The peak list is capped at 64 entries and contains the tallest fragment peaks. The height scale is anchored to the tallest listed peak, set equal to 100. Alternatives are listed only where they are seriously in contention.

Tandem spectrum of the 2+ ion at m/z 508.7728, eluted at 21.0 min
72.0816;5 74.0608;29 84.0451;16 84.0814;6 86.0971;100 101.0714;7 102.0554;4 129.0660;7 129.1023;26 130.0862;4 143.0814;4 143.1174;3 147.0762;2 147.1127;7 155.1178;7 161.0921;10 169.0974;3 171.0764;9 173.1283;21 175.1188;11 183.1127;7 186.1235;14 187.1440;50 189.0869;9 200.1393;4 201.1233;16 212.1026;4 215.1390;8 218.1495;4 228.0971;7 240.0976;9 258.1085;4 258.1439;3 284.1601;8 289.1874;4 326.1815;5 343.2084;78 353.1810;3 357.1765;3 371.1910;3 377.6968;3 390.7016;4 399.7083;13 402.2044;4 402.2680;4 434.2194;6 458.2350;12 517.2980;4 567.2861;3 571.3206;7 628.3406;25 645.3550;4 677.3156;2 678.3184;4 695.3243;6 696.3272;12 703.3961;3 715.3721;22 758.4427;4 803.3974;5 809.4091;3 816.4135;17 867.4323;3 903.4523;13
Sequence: LSTSGLDPAR (confidence 0.99)
PTMs: none
Calculated monoisotopic mass: 1015.5298 Da
Error: +1.2 ppm
Intensity explained: 59%
Backbone bonds with an ion: 8 of 9
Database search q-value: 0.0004
Marked peaks: 86.0971 imm(L/I) | 343.2084 y3+ | 74.0608 imm(T) | 628.3406 y6+ | 715.3721 y7+ | 173.1283 a2+ | 816.4135 y8+ | 201.1233 b2+ | 903.4523 y9+ | 399.7083 y8-H2O++ | 458.2350 y4+ | 175.1188 y1+ | 161.0921 int. ST-CO | 171.0764 int. ST-H2O | 189.0869 int. ST | 284.1601 b3-H2O+ | 571.3206 y5+ | 183.1127 b2-H2O+ | 326.1815 y3-NH3+ | 258.1439 int. SGL | 169.0974 int. PA | 371.1910 b4-H2O+

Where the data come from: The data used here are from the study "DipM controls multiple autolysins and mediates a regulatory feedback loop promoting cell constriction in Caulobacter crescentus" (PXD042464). The sample was prepared from Caulobacter vibrioides. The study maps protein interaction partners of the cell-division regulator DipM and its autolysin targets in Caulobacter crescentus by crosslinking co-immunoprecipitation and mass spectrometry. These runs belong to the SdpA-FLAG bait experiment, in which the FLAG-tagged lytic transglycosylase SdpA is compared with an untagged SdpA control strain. Sample details: strain: NA1000 derivative; material: cells; extract: anti-FLAG co-immunoprecipitation after formaldehyde crosslinking. Proteins were cut into peptides with trypsin. Acquisition details: instrument Q Exactive Plus, fragmentation HCD.